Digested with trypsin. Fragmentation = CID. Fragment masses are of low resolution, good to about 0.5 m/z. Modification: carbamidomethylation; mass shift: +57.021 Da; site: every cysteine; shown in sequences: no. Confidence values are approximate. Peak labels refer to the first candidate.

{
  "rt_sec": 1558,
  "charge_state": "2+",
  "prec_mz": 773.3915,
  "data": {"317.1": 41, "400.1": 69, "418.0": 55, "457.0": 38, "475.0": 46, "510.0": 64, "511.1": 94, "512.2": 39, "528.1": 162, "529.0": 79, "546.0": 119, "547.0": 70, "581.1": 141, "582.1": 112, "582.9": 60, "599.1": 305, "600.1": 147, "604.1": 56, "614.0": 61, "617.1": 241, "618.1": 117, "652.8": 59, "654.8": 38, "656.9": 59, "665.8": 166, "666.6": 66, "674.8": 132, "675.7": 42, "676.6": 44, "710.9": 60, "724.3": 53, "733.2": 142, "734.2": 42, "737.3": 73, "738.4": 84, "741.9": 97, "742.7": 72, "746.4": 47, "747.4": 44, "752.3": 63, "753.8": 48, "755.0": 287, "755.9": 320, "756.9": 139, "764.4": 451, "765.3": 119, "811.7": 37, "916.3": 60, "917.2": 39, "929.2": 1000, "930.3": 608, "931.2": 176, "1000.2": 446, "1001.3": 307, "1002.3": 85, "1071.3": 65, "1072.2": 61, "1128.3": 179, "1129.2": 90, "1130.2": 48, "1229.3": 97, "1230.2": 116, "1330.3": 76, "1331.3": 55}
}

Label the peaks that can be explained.
y6 604.1
y7 +E 733.2
y9 +PV 929.2
y10 +A 1000.2
y11 +A 1071.3
y14^2+ +TTG 665.8
b5 475.0
b6 +A 546.0
b7 +A 617.1
b5-H2O 457.0
b6-H2O 528.1
b7-H2O 599.1
b12 or y12 1128.3
b13 or y13 1229.3
precursor-H2O^2+ 764.4
b7 M+1 618.1
y7 M+1 734.2
y9 M+1 930.3
y10 M+1 1001.3

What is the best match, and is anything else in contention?
1. SQTTGAAPVEGETVAK (firm)

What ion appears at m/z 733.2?
The annotation at m/z 733.2 is y7, which stands for the last 7 residues (EGETVAK), charge 1+.